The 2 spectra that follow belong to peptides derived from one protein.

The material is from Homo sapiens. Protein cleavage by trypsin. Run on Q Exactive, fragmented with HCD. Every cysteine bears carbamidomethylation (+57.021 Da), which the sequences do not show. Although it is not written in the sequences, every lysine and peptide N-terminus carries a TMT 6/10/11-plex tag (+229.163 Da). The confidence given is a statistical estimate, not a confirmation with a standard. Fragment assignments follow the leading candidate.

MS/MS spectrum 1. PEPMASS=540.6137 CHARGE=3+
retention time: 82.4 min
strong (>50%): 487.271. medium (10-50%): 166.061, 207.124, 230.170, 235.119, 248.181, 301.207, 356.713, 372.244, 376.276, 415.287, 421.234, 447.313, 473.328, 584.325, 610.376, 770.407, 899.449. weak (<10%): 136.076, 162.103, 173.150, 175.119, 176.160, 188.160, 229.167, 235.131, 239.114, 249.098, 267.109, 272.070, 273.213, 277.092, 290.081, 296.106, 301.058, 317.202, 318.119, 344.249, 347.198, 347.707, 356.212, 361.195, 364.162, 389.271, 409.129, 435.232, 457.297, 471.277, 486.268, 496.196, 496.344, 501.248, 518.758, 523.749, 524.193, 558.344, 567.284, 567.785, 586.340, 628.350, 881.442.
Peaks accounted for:
* 376.276 = y1
* 447.313 = y2
* 610.376 = y3
* 770.407 = y4
* 899.449 = y5
* 518.758 = y6 2+
* 567.284 = y7 2+
* 301.207 = b1
* 372.244 = b2
* 487.271 = b3
* 584.325 = b4
* 361.195 = b5 2+
* 881.442 = y5-H2O
* 273.213 = a1
* 344.249 = a2
* 207.124 = int PH-CO
* 235.119 = int PH
* 239.114 = int HE-CO
* 249.098 = int HE-H2O
* 267.109 = int HE
* 272.070 = int EC-H2O
* 290.081 = int EC
* 364.162 = int PHE
* 524.193 = int PHEC
* 136.076 = immonium Y
* 230.170 = whole tag
* 567.785 = y7 2+ 13C
Ranking:
  AADPHECYAK: 99%

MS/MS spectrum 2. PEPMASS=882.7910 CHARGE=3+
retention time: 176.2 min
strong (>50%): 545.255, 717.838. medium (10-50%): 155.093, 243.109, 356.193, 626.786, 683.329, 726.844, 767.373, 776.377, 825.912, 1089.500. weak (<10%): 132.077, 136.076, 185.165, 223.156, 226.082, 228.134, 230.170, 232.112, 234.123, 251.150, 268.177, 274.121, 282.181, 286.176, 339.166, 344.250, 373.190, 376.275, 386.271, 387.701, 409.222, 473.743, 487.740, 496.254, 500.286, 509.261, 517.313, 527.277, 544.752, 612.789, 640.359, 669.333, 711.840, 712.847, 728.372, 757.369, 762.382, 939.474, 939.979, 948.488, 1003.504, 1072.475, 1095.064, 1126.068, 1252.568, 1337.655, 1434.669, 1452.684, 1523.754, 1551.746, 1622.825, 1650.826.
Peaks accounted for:
* 386.271 = b1
* 517.313 = b2
* 387.701 = b4 2+
* 487.740 = b6 2+
* 1089.500 = b7
* 545.255 = b7 2+
* 1252.568 = b8
* 626.786 = b8 2+
* 683.329 = b9 2+
* 1452.684 = b10
* 726.844 = b10 2+
* 1551.746 = b11
* 776.377 = b11 2+
* 1650.826 = b12
* 825.912 = b12 2+
* 939.474 = b14 2+
* 1003.504 = b15 2+
* 251.150 = y2-H2O
* 500.286 = b2-NH3
* 757.369 = b4-NH3
* 1072.475 = b7-NH3
* 1434.669 = b10-H2O
* 717.838 = b10-H2O 2+
* 767.373 = b11-H2O 2+
* 1523.754 = a11
* 1622.825 = a12
* 228.134 = int LN
* 243.109 = int NQ
* 274.121 = int LC
* 286.176 = int SVV
* 356.193 = int LNQ
* 373.190 = int LCV
* 136.076 = immonium Y
* 230.170 = whole tag
* 939.979 = b14 2+ 13C
Ranking:
  RMPCAEDYLSVVLNQLCVLH: 90%

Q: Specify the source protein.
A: Albumin (ALB, P02768).

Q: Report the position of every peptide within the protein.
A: AADPHECYAK (387-396), RMPCAEDYLSVVLNQLCVLH (469-488).

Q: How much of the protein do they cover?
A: The peptides cover 30 of the 609 residues, i.e. 5%.